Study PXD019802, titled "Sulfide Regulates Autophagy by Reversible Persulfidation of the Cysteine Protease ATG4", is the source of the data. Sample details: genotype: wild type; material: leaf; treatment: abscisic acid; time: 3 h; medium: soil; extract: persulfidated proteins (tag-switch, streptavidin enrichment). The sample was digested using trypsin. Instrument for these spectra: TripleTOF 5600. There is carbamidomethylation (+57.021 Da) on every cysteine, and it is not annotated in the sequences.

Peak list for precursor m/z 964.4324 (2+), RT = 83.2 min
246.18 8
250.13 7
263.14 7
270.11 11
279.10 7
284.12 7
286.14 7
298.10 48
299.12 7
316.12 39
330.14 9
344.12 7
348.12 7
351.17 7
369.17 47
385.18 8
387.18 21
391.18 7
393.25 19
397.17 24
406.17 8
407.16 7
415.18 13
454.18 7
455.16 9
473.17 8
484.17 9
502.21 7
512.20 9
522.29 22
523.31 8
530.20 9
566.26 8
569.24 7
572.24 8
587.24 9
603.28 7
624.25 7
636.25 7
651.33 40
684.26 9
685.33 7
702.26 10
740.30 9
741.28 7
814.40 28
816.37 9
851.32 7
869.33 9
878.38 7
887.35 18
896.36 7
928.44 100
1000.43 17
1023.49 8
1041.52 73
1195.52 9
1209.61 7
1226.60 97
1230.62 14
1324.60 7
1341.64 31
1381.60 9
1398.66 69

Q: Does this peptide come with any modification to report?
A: None to report.

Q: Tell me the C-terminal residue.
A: That is lysine (K).

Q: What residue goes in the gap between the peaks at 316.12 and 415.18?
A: The observed gap, 99.06, agrees with the residue mass of valine (V), 99.07.

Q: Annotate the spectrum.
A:
928.44  y7
1226.60  y10
1041.52  y8
1398.66  y12
298.10  b3-H2O
651.33  y5
316.12  b3
1341.64  y11
814.40  y6
397.17  b4-H2O
522.29  y4
393.25  y3
887.35  b9
1000.43  b10
415.18  b4
702.26  b7
587.24  b6
684.26  b7-H2O
512.20  b5-H2O
530.20  b5
869.33  b9-H2O
246.18  y2
1324.60  y11-NH3
286.14  ADV internal
741.28  b8-H2O

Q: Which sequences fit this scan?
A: {"EADVDGDGQINYEEFVK": 0.99}

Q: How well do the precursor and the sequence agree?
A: Calculated m/z 964.4314 implies an error of +1.0 ppm.

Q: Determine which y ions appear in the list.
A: y2, y3, y4, y5, y6, y7, y8, y10, y11 and y12.

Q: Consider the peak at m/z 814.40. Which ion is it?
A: That peak, m/z 814.40, is y6: the last 6 residues (YEEFVK), charge 1+.

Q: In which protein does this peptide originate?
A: Calmodulin-1 (CAM1, P0DH95), residues 128 to 144; the same sequence is also encoded elsewhere (other genes: 9).